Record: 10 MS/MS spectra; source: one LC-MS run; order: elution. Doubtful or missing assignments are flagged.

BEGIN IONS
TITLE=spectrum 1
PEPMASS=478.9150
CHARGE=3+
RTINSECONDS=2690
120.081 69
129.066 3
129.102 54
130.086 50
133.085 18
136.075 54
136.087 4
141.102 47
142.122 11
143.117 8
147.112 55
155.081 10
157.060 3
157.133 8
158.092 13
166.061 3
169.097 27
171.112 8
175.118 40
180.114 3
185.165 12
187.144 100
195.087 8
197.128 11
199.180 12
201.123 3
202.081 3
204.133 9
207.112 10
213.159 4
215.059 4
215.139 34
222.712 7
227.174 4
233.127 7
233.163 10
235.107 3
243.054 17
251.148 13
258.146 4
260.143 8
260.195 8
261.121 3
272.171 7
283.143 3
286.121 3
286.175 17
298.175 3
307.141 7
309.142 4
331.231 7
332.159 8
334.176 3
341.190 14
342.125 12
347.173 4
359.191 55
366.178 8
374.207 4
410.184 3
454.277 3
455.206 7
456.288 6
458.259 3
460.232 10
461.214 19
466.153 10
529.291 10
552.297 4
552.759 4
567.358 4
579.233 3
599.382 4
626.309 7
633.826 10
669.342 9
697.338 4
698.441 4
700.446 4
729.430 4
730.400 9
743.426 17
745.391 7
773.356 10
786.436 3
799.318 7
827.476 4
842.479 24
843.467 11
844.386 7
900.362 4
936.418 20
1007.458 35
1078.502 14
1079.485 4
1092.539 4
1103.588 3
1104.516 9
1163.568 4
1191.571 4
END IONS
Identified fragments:
- 120.081: F immonium
- 129.102: y1-18
- 130.086: y1-17
- 136.075: Y immonium
- 141.102: a2
- 147.112: y1
- 169.097: b2
- 260.195: y2
- 331.231: y3
- 332.159: b3
- 461.214: b4-18
- 552.297: y9(2+)
- 552.759: b9(2+)
- 633.826: y10(2+)
- 669.342: y11(2+)
- 1103.588: y9
- 1104.516: b9
Hits:
- PAYFQRPEN(deam)ALK, strong
- PAYFQ(deam)RPENALK, very weak
Localization is not certain.
PTMs: deamidation on N9; Protein match: Eukaryotic translation initiation factor 3 subunit A (Eif3a, P23116); Protein's organism: Mus musculus; Observed mass: 1433.723 Da

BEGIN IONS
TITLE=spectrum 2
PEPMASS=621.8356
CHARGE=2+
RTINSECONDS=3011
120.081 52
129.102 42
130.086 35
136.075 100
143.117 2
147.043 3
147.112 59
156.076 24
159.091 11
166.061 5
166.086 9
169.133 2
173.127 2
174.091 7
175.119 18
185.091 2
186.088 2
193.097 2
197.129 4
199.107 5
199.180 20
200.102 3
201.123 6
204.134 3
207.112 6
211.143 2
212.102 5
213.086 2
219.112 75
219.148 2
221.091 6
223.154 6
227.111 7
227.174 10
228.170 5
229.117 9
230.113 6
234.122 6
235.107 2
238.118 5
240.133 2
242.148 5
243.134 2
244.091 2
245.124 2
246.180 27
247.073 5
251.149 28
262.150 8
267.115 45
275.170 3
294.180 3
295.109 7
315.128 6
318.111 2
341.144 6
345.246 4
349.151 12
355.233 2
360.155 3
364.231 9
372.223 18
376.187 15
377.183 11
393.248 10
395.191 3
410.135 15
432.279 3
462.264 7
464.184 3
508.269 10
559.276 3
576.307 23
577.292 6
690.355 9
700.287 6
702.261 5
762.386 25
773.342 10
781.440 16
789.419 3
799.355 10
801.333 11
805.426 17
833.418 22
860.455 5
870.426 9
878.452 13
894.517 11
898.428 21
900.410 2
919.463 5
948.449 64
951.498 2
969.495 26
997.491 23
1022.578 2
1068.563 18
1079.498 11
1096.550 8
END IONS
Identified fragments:
- 129.102: y1-18
- 130.086: y1-17
- 136.075: Y immonium
- 147.112: y1
- 193.097: a2
- 221.091: b2
- 228.170: y2-18
- 246.180: y2
- 345.246: y3
- 349.151: b3
- 700.287: b6
- 781.440: y7
- 799.355: b7
- 870.426: a8
- 894.517: y8
- 898.428: b8
- 969.495: a9
- 997.491: b9
- 1022.578: y9
- 1068.563: a10
- 1096.550: b10
Hits:
- YGQISEVVVVK plus a sodium ion in place of a proton (+21.982 Da), site not determined, strong
Protein match: Cold-inducible RNA-binding protein (Cirbp, P60824); Protein's organism: Mus musculus; Observed mass: 1241.657 Da

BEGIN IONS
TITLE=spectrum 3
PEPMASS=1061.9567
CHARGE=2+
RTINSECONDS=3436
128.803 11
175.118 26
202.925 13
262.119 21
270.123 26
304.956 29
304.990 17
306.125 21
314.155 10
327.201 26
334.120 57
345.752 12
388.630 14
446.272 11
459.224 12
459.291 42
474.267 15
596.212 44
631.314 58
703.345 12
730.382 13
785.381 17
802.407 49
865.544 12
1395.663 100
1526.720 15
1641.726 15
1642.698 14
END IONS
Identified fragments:
- 175.118: y1
- 270.123: b2-64
- 306.125: a2
- 334.120: b2
- 596.212: b4
- 631.314: y6
- 730.382: y7
- 1395.663: y13
- 1526.720: y14
- 1641.726: y15
Hits:
- M(ox)WFDMPSENTHVSGPSQR via the M+1 peak, strong
PTMs: oxidation on M1; Protein match: Synaptonemal complex protein 2 (Sycp2, Q9CUU3); Protein's organism: Mus musculus; Observed mass: 2121.899 Da (M+1 peak)

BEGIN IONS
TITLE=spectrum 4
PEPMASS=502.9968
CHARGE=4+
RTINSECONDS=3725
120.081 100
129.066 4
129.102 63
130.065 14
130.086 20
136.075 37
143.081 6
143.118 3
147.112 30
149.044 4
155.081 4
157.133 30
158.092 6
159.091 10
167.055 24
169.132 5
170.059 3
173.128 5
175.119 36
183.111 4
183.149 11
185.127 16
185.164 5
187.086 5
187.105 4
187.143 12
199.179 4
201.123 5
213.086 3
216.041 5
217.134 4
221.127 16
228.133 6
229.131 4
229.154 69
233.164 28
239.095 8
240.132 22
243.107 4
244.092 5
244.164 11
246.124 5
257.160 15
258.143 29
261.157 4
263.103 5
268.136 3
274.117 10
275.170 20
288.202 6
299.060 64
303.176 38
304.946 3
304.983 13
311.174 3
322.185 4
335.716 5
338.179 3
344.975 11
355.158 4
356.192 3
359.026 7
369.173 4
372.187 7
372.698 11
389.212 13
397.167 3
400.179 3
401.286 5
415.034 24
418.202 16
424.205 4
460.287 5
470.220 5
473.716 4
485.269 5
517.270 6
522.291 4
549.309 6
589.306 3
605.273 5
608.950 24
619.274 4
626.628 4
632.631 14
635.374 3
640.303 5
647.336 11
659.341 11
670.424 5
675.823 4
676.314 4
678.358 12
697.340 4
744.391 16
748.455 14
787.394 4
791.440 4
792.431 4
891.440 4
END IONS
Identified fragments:
- 136.075: Y immonium
- 157.133: a2
- 158.092: y1-17
- 175.119: y1
- 185.127: b2
- 229.131: y2-17
- 244.092: int. DGA
- 244.164: a3
- 303.176: y3
- 418.202: y4
- 517.270: y5
- 608.950: y17(3+)
- 632.631: y18(3+)
- 659.341: y7
- 675.823: b12(2+)
- 787.394: y8
Hits:
- LASTLVHLGEYQAAVDGAR with a calcium ion in place of two protons (+37.947 Da); the site is not settled, weak
Observed mass: 2007.958 Da

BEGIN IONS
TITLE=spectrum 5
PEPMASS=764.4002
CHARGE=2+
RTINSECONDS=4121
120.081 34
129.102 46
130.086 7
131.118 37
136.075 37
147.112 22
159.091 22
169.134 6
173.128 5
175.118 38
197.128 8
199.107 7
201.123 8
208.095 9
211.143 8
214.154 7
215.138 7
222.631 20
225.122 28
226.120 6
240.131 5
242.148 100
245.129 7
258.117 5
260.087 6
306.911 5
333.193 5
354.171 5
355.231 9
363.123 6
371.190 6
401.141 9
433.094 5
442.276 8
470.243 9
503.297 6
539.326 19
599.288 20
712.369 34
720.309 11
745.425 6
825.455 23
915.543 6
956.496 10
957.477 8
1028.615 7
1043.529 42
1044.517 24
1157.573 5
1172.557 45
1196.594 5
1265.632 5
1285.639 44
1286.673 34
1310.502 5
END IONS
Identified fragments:
- 175.118: y1
- 214.154: a2
- 225.122: b2-17
- 242.148: b2
- 245.129: int. ML
- 355.231: b3
- 371.190: int. QLE
- 470.243: y4
- 599.288: y5
- 712.369: y6
- 825.455: y7
- 956.496: y8
- 1043.529: y9
- 1172.557: y10
- 1285.639: y11
Hits:
- LQLESMLLETGHR via the M+1 peak, very strong
PTMs: none; Protein match: Cyclin-dependent kinase 2-interacting protein (Cinp, Q9D0V8); Protein's organism: Mus musculus; Observed mass: 1526.786 Da (M+1 peak)

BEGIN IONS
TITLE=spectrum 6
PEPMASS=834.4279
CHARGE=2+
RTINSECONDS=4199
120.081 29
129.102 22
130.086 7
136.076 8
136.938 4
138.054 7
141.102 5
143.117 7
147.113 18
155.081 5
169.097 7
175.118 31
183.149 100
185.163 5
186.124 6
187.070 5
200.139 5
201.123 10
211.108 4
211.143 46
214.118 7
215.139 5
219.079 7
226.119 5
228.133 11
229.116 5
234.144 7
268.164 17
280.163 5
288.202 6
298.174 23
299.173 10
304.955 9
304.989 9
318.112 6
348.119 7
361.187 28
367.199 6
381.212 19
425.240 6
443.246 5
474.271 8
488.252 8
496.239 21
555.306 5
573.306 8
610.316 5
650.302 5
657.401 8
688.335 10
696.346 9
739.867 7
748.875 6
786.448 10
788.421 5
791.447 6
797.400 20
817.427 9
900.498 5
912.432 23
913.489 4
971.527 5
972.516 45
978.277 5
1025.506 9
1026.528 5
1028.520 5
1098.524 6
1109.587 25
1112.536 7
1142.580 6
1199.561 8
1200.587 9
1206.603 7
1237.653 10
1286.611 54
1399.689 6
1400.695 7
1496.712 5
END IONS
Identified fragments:
- 120.081: F immonium
- 129.102: y1-18
- 130.086: y1-17
- 143.117: a2
- 147.113: y1
- 234.144: y2
- 268.164: b3
- 280.163: int. PLS-18
- 298.174: int. PLS
- 381.212: y3
- 496.239: y4
- 555.306: b6
- 696.346: y6
- 739.867: y14-18(2+)
- 748.875: y14(2+)
- 797.400: y7
- 912.432: y8
- 1025.506: y9
- 1112.536: y10
- 1199.561: y11
- 1286.611: y12
- 1399.689: y13
- 1400.695: y13+i
Hits:
- VAPLSSSLDTSLDFSK via the M+1 peak, very strong
PTMs: none; Protein match: UV radiation resistance-associated protein (Uvrag, Q8K245); Protein's organism: Mus musculus; Observed mass: 1666.841 Da (M+1 peak)

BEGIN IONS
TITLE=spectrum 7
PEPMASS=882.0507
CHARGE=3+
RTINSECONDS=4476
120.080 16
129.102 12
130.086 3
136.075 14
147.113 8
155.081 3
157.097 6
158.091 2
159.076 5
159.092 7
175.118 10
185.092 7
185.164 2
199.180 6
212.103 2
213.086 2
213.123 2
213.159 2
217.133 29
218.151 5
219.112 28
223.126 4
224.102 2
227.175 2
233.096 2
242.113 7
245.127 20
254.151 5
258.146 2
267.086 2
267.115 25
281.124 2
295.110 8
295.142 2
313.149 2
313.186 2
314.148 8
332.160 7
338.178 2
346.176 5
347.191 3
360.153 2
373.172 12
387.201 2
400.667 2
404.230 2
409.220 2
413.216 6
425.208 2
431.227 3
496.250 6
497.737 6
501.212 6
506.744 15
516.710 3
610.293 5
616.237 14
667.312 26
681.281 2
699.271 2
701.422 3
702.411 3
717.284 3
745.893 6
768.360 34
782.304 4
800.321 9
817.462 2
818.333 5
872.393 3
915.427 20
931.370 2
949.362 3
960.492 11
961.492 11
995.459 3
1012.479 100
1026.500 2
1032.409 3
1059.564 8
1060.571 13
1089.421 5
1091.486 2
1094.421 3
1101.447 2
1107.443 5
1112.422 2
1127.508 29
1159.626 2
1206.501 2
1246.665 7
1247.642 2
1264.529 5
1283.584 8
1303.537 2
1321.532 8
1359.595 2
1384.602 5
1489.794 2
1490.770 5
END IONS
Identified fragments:
- 120.080: F immonium
- 129.102: int. GV-28
- 136.075: Y immonium
- 155.081: int. PG
- 157.097: int. GV
- 158.091: y1-17
- 159.076: int. SA
- 175.118: y1
- 185.092: int. DP-28
- 213.086: int. DP
- 217.133: int. PF-28
- 224.102: int. PGS-18
- 242.113: int. PGS
- 245.127: int. PF
- 258.146: int. TGV
- 267.115: a2
- 295.110: b2
- 313.149: int. PGSA
- 338.178: y2
- 346.176: int. PFT
- 360.153: int. DPF
- 373.172: int. TGVD
- 409.220: y3
- 496.250: y4
- 497.737: y9-18(2+)
- 501.212: int. PGSAGM
- 506.744: y9(2+)
- 610.293: y5
- 667.312: y6
- 768.360: y7
- 915.427: y8
- 995.459: y9-17
- 1012.479: y9
- 1094.421: b11-18
- 1127.508: y10
- 1283.584: y12
Hits:
- YMPGSAGMDTTM(ox)TGVDPFTGNSAYR via the M+1 peak, strong
- YMPGSAGM(ox)DTTMTGVDPFTGNSAYR via the M+1 peak, very weak
Localization is not certain.
PTMs: oxidation on M12; Protein match: Phospholipase A-2-activating protein (Plaa, P27612); Protein's organism: Mus musculus; Observed mass: 2643.130 Da (M+1 peak)

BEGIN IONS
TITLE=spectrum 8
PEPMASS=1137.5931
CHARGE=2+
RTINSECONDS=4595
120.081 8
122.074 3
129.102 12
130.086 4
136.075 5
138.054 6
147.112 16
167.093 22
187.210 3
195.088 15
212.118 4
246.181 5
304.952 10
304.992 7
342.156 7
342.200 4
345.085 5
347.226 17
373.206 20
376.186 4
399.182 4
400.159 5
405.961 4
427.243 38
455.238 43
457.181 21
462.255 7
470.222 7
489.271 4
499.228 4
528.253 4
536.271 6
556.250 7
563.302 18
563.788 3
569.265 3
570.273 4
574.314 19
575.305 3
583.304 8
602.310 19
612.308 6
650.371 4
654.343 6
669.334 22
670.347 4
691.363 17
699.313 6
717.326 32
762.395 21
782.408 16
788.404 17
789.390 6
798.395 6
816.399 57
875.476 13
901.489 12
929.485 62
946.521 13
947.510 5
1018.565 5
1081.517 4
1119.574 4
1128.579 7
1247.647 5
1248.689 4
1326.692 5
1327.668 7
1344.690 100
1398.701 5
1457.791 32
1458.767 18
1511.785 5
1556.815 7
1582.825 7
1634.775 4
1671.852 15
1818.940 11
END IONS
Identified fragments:
- 120.081: F immonium
- 129.102: y1-18
- 130.086: y1-17
- 147.112: y1
- 167.093: int. GH-28
- 195.088: int. GH
- 246.181: y2
- 342.156: int. GHF
- 347.226: y3
- 400.159: int. HFD
- 427.243: a4
- 455.238: b4
- 457.181: int. GHFD
- 462.255: y4
- 470.222: int. PTEAA
- 499.228: int. HFDV
- 563.302: y5
- 574.314: a5
- 583.304: int. PTEAAL
- 602.310: b5
- 691.363: y6
- 699.313: b6-18
- 717.326: b6
- 762.395: y7
- 788.404: a7
- 798.395: b7-18
- 816.399: b7
- 875.476: y8
- 901.489: a8
- 929.485: b8
- 946.521: y9
- 1128.579: p-17(2+)
- 1247.647: y12
- 1326.692: y13-18
- 1327.668: b12
- 1344.690: y13
- 1398.701: b13
- 1457.791: y14
- 1511.785: b14
- 1582.825: b15
- 1671.852: y16
- 1818.940: y17
Hits:
- FLGHFDVLPTEAALAQTDTVK via the M+1 peak, very strong
PTMs: none; Protein match: Mdm2-binding protein (Mtbp, Q8BJS8); Protein's organism: Mus musculus; Observed mass: 2273.172 Da (M+1 peak)

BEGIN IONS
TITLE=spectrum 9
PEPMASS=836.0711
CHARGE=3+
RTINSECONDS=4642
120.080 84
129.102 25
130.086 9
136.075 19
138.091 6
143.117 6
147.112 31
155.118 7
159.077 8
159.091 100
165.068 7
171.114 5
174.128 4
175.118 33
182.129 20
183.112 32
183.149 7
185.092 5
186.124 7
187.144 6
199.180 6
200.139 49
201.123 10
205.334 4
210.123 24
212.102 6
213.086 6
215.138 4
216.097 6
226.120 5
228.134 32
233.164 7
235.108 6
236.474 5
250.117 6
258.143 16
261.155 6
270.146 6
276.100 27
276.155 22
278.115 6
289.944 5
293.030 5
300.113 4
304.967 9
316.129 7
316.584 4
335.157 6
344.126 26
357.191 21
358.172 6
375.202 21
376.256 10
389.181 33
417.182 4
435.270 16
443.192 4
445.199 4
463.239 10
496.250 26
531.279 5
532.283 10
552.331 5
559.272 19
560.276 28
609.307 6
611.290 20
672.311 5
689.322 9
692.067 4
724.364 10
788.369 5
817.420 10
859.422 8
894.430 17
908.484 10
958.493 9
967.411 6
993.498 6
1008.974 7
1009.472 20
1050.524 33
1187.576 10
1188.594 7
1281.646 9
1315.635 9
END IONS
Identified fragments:
- 120.080: F immonium
- 175.118: y1
- 200.139: a2
- 210.123: b2-18
- 228.134: b2
- 344.126: int. PMD
- 357.191: b3-18
- 358.172: b3-17
- 375.202: b3
- 435.270: y3
- 443.192: int. PMDV
- 532.283: y4-18
- 894.430: y7
- 993.498: y8
- 1050.524: y9
- 1187.576: y10
- 1315.635: y11
Hits:
- QVFLPMDVC(cam)VQHGVSQEDFLR via the M+2 peak, very strong
PTMs: carbamidomethylation on C9; Protein match: NADH dehydrogenase (ubiquinone) complex I, assembly factor 6 (Ndufaf6, A2AIL4); Protein's organism: Mus musculus; Observed mass: 2505.191 Da (M+2 peak)

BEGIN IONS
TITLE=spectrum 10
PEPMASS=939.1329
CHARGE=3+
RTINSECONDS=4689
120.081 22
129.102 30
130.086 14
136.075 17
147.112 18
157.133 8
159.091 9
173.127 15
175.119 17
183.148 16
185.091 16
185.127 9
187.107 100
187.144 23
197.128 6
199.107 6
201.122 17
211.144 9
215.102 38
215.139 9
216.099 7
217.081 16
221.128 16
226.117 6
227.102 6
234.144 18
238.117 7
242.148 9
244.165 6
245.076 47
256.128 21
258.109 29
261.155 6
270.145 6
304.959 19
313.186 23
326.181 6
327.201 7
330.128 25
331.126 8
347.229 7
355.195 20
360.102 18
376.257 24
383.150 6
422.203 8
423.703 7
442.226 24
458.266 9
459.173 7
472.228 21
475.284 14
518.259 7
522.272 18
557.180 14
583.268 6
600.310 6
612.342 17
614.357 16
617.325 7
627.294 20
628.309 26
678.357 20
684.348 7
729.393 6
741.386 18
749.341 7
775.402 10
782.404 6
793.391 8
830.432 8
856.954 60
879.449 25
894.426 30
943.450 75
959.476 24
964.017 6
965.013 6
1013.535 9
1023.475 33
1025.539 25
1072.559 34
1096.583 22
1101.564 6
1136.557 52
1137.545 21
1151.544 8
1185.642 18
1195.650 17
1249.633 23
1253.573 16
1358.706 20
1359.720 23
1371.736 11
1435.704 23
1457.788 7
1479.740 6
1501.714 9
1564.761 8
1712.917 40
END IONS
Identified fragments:
- 129.102: y1-18
- 130.086: y1-17
- 136.075: Y immonium
- 147.112: y1
- 187.107: a2
- 215.102: b2
- 234.144: y2
- 238.117: int. PSA-18
- 256.128: int. PSA
- 330.128: b3
- 331.126: int. DNT
- 347.229: y3
- 355.195: int. PSAV
- 360.102: int. DED
- 458.266: y4-17
- 459.173: b4
- 475.284: y4
- 518.259: int. PSAVY
- 612.342: y5
- 617.325: int. PSAVYV
- 729.393: y12(2+)
- 775.402: y6
- 856.954: y15(2+)
- 964.017: y17(2+)
- 1013.535: y18(2+)
- 1025.539: y8
- 1096.583: y9
- 1195.650: y10
- 1358.706: y11
- 1359.720: y11+i
- 1457.788: y12
- 1712.917: y15
Hits:
- DVDEDNTVTIPSAVYVAHLYHQISK via the M+1 peak, very strong
PTMs: none; Protein match: Kinetochore protein Spc24 (Spc24, Q9D083); Protein's organism: Mus musculus; Observed mass: 2814.377 Da (M+1 peak)

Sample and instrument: Sample species: Mus musculus. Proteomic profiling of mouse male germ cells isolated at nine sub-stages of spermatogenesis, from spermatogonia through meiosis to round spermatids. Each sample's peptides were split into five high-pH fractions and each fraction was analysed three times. Sample details: material: male germ cells; fraction: fraction 3. Digestion of the proteins employed trypsin. Instrument used: Q Exactive HF. Fragmentation used: HCD.